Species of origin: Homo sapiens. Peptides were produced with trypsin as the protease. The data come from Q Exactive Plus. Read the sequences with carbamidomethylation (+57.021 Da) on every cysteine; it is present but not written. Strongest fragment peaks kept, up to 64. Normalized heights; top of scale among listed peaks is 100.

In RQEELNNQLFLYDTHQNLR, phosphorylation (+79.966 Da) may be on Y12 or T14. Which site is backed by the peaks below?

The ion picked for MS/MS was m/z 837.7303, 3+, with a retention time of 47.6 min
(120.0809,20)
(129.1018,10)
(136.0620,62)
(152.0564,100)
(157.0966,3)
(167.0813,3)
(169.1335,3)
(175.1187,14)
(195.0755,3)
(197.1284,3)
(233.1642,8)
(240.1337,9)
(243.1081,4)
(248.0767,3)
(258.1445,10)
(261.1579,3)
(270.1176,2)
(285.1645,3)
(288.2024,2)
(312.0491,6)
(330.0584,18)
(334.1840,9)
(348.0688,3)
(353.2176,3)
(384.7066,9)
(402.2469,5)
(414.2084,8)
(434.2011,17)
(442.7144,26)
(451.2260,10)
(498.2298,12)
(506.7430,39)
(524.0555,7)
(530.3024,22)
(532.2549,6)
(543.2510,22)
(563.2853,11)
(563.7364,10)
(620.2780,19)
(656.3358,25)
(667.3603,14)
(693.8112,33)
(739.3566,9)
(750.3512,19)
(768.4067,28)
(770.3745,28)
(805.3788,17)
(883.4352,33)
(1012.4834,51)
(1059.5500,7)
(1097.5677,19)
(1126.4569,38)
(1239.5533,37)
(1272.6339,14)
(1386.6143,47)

The modified residue is Y12: RQEELNNQLFLY(ph)DTHQNLR. The fragment evidence, y6++ at 384.7066, y6 at 768.4067 and y7 at 883.4352, agrees with Y12 but not with T14.

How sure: confident, 99%
Marked peaks:
imm F 120.0809
y1 175.1187
LF-CO internal 233.1642
NQ internal 243.1081
LF internal 261.1579
b2 285.1645
y2 288.2024
y5++ 334.1840
y6++ 384.7066
y3 402.2469
b3 414.2084
b7-NH3++ 434.2011
b7++ 442.7144
b8-NH3++ 498.2298
b8++ 506.7430
y4 530.3024
b4 543.2510
b9++ 563.2853
y8++ 563.7364
y9++ 620.2780
b5 656.3358
y5 667.3603
y10++ 693.8112
y11++ 750.3512
y6 768.4067
b6 770.3745
y12-H2O++ 805.3788
y7 883.4352
b8 1012.4834
y8 1126.4569
y9 1239.5533
b10 1272.6339
y10 1386.6143